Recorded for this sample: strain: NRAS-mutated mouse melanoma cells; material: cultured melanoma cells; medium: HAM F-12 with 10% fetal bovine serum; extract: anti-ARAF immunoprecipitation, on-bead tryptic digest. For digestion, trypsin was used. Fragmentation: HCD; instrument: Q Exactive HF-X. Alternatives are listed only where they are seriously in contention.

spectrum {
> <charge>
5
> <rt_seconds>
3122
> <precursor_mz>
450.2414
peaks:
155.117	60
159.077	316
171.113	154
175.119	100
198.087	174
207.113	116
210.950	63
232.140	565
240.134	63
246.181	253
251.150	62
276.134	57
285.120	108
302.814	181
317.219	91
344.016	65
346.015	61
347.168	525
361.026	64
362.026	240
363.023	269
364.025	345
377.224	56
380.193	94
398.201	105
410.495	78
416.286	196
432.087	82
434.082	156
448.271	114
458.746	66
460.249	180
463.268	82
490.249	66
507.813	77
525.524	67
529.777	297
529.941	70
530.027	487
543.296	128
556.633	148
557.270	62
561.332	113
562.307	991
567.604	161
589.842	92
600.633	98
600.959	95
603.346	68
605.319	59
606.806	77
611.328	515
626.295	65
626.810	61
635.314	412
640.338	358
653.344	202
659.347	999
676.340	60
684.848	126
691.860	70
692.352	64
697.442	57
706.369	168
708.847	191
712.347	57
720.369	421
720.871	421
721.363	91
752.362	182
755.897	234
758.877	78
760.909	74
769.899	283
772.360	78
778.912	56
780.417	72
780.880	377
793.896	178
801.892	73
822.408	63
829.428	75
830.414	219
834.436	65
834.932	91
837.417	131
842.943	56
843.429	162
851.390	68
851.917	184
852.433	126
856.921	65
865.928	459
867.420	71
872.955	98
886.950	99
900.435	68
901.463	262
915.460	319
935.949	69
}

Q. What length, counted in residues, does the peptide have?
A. Its length is 21 residues.

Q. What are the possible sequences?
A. IGTGSFGTVFRGRWHGDVAVK
Reliability: almost certain

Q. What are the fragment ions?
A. 171.113 = b2 | 246.181 = y2 | 317.219 = y3 | 398.201 = b5-18 | 416.286 = y4 | 543.296 = y14^3 | 562.307 = b11^2 | 611.328 = y16^3 | 640.338 = y17^3 | 659.347 = y18^3 | 830.414 = b15^2 | 834.436 = y15-17^2 | 834.932 = y15-17^2 iso1 | 842.943 = y15^2

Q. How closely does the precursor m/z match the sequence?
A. The calculated m/z is 450.2415, so the error is -0.1 ppm.

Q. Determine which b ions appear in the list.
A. b2, b11 and b15.